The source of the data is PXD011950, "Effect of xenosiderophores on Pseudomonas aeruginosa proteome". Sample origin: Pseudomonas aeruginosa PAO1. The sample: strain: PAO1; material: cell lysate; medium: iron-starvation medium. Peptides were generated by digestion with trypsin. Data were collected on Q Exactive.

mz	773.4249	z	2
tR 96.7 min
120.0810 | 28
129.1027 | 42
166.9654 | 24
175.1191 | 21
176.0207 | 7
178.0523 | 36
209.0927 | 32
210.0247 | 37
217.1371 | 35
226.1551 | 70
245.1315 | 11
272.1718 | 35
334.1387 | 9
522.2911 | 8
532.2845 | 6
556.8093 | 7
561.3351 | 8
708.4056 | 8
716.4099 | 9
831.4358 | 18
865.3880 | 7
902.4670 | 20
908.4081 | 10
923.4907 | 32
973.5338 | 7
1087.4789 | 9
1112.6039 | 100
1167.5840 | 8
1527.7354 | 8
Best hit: (-17.03)-QPPKPLADAIAASGAR (0.90)
PTMs: cyclisation to pyroglutamate on the N-terminus | Elemental formula: C68H112N20O21 | Matched intensity: 33% | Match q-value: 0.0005 | Observed mass: 1544.835 Da | Order not shown by the fragments: Q1-P2, P3-K4, P5-L6, A9-I10, A11-A15
Peak assignments: {"175.1191": "y(1)", "209.0927": "b(2)", "532.2845": "y(6)", "556.8093": "y(12)^2", "716.4099": "y(8)", "831.4358": "y(9)", "902.4670": "y(10)", "1112.6039": "y(12)"}